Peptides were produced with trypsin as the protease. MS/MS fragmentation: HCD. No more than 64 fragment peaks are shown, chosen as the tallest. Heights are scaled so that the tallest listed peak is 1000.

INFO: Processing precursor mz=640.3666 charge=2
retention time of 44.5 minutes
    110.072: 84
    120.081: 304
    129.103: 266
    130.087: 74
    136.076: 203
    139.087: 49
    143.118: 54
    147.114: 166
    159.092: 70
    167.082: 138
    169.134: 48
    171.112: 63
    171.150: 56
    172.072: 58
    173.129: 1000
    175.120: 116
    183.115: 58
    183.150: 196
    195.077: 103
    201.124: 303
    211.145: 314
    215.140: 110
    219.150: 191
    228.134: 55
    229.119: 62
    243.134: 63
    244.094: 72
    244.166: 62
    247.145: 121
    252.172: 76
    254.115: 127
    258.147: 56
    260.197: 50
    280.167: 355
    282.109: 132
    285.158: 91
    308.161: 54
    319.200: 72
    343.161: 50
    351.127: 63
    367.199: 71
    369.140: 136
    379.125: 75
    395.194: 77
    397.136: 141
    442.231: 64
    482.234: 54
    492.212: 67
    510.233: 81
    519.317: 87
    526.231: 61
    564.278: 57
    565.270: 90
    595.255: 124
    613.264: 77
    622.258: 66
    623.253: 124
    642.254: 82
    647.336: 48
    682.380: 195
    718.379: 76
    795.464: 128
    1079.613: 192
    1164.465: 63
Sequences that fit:
1. TVGNLIYTVATK | 99%
Mods: none; Molecular formula: C58H98N14O18; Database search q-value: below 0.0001
Peak assignments:
mz,ion
147.114,y1
319.200,y3
519.317,y5
682.380,y6
795.464,y7
1079.613,y10
201.124,b2
258.147,b3
129.103,y1-H2O
130.087,y1-NH3
183.115,b2-H2O
173.129,a2
285.158,int(GNL)
136.076,imm. Y